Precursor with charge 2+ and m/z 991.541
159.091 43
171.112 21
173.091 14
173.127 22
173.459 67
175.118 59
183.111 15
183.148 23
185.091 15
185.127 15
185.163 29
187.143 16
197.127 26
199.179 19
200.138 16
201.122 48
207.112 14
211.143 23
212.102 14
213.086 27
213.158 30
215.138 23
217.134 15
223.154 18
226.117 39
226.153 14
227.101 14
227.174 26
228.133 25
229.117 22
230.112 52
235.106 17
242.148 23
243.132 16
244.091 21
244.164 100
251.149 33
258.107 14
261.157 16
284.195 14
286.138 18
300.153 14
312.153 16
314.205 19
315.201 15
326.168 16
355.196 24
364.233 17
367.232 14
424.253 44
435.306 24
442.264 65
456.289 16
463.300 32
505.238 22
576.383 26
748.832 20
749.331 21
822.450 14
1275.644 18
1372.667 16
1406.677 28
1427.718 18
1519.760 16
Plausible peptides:
- VILHLMDVIDDYIPTPK 99%
Elemental formula: C92H148N20O26S
Theoretical neutral mass: 1981.0594 Da
Intensity explained: 30%
Bonds covered: 8 of 16
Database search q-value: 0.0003
Observed mass: 1981.067 Da
Residues the ladder does not order: V1-I2, L3-H4, V8-Y12, P14-T15, P16-K17
Fragment ions:
| m/z | ion |
|---|---|
| 244.164 | y2+ |
| 442.264 | y4+ |
| 424.253 | y4-H2O+ |
| 463.300 | b4+ |
| 213.158 | b2+ |
| 185.163 | a2+ |
| 1406.677 | y12+ |
| 576.383 | b5+ |
| 435.306 | a4+ |
| 1427.718 | b12+ |
| 1275.644 | y11+ |
| 364.233 | ILH internal |
| 1519.760 | y13+ |
| 822.450 | b7+ |
| 226.153 | y2-H2O+ |

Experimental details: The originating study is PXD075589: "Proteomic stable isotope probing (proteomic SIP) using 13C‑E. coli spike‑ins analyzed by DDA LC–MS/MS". The sample: organism: mouse gut microbiome with Escherichia coli spike-in; material: feces peptides spiked with E. coli peptides; treatment: 13C-labeled E. coli peptide spike-in; dose: 50 atom% 13C. Proteolysis was carried out with trypsin. For these measurements the instrument was Orbitrap Fusion and fragmentation was done by HCD.